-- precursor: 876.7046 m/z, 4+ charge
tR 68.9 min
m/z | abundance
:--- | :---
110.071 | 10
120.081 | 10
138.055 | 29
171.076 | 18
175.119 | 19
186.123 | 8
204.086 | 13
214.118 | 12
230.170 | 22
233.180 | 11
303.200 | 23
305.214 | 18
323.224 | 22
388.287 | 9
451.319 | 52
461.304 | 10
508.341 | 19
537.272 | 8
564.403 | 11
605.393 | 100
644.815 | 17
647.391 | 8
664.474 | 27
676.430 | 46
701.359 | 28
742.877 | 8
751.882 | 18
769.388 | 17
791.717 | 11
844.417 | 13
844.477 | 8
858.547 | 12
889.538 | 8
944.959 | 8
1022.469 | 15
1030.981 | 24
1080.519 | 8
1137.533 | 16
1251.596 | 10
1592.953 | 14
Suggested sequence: NHK[+304.2071]EEMSQLTGQNSGDVNVEINVAPGK[+304.2071]
Confidence in the match: 99%
Alternative assignments: none found
Chemical formula: C135[13C]14H245N39[15N]4O51S
Precursor error: -2.2 ppm
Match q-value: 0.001
Measured neutral mass: 3502.789 Da
Marked peaks:
110.07  H immonium
186.12  int. VN-CO
214.12  int. VN
303.20  y3 2+
305.21  cleaved tag
451.32  y1
508.34  y2
537.27  b6 2+
605.39  y3
644.82  b8 2+
676.43  y4
701.36  b9 2+
742.88  b10-H2O 2+
751.88  b10 2+
791.72  b19 3+
844.42  b12 2+
889.54  y6
944.96  b14 2+
1022.47  b16-NH3 2+
1030.98  b16 2+
1080.52  b17 2+
1137.53  b18 2+
1251.60  b20 2+

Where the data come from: The sample is from Homo sapiens. The digestion used trypsin. Acquired on Orbitrap Exploris 480 with HCD.